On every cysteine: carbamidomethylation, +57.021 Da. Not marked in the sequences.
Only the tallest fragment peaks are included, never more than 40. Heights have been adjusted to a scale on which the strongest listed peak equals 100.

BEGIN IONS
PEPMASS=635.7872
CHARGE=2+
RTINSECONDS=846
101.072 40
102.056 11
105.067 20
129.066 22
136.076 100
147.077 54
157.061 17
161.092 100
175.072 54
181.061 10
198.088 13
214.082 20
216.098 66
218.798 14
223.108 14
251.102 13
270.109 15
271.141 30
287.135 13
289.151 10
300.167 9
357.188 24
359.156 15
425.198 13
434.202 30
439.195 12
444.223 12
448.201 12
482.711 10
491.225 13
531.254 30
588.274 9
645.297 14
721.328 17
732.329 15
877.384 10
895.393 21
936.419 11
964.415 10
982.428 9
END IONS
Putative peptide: SSGGK[GG]GGSYSQAA [0.99]
Share of listed intensity explained: 81%
Cleavages seen: 8 of 12
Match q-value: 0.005
From protein: HLA class I histocompatibility antigen, B alpha chain (HLA-B, P01889)
Protein positions: 336-348
Observed mass: 1269.560 Da
Specificity: one end was not made by the enzyme
Residues whose order the peaks leave open: G3-K5
Ion assignments: y2 (161.092), y3 (289.151), b2 (175.072), b5 (531.254), b6 (588.274), b7 (645.297), b8 (732.329), b9 (895.393), b9++ (448.201), b10 (982.428), y3-H2O (271.141), y4-NH3 (359.156), b2-H2O (157.061), b3-H2O (214.082), b9-H2O (877.384), b9-H2O++ (439.195), b10-H2O (964.415), b10-H2O++ (482.711), a2 (147.077), SQ-H2O internal (198.088), SQ internal (216.098), SY-CO internal (223.108), SY internal (251.102), SQA internal (287.135), GK[GG] internal (300.167), GGK[GG] internal (357.188), SGGK[GG] internal (444.223), Imm-Q (101.072), Imm-Y (136.076)

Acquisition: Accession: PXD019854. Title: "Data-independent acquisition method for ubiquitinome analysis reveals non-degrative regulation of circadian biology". The material is from Homo sapiens. Sample details: strain: U2OS; material: cells; treatment: MG132 (proteasome inhibitor); dose: 10 µM; time: 4 h; medium: DMEM with 10% fetal bovine serum; extract: diGly (K-ε-GG) antibody enrichment; fraction: pool P1. Protein cleavage by trypsin. Fragmentation: HCD; instrument: Q Exactive.